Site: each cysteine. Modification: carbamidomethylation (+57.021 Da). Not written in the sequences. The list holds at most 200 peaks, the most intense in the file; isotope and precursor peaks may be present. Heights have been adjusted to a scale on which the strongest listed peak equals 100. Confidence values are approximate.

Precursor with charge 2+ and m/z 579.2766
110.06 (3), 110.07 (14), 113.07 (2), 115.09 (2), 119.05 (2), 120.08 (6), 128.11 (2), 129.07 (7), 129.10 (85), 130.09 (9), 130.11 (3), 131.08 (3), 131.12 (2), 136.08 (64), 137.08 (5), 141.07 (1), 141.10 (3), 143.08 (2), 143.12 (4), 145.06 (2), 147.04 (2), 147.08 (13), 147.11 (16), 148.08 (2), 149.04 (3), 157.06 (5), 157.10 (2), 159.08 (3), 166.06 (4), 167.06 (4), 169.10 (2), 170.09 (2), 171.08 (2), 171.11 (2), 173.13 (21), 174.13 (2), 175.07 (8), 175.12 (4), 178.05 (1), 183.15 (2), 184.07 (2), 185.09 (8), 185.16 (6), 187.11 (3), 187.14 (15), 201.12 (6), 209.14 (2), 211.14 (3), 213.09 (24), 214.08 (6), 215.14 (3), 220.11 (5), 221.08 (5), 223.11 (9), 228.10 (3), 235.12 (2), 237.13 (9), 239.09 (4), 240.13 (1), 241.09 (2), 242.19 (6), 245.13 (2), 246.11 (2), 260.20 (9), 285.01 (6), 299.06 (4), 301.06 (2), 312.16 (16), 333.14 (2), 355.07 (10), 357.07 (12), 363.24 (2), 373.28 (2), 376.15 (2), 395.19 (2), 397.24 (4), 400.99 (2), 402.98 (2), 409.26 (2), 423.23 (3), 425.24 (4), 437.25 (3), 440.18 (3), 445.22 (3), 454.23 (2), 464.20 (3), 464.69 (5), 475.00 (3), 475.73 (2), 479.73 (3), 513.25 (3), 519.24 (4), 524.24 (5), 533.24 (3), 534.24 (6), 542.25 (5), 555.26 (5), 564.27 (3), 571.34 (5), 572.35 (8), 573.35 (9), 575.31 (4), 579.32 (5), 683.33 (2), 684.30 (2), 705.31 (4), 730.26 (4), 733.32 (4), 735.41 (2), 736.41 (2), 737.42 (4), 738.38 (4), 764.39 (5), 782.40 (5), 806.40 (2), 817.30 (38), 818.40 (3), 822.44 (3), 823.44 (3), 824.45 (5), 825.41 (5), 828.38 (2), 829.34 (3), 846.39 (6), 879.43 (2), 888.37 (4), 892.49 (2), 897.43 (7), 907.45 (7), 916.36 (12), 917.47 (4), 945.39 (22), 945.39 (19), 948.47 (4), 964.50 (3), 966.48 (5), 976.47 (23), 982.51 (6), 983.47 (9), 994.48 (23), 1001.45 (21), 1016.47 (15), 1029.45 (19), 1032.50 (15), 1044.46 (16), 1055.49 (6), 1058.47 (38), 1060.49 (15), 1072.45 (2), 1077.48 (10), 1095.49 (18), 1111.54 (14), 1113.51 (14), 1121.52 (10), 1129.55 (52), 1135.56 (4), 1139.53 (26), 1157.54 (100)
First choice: QIVSNCSHGR (90%)
Calculated monoisotopic mass: 1156.5407 Da; Matched intensity: 10%; Measured neutral mass: 1156.539 Da
Peak assignments: 110.07: immonium H, 175.07: y1, 242.19: b2, 524.24: b5-H2O, 542.25: b5, 730.26: y6, 817.30: y7, 818.40: y7 13C, 916.36: y8, 917.47: y8 13C, 966.48: b9-NH3, 983.47: b9, 1029.45: y9

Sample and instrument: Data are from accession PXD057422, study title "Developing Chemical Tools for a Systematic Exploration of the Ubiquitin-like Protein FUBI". Sample origin: Homo sapiens. The sample: strain: HEK293T; material: cell lysate pulldown; extract: neutravidin affinity pulldown. The digest was prepared with trypsin. Spectra from Orbitrap Exploris 480. Fragment tolerance: 0.5 m/z.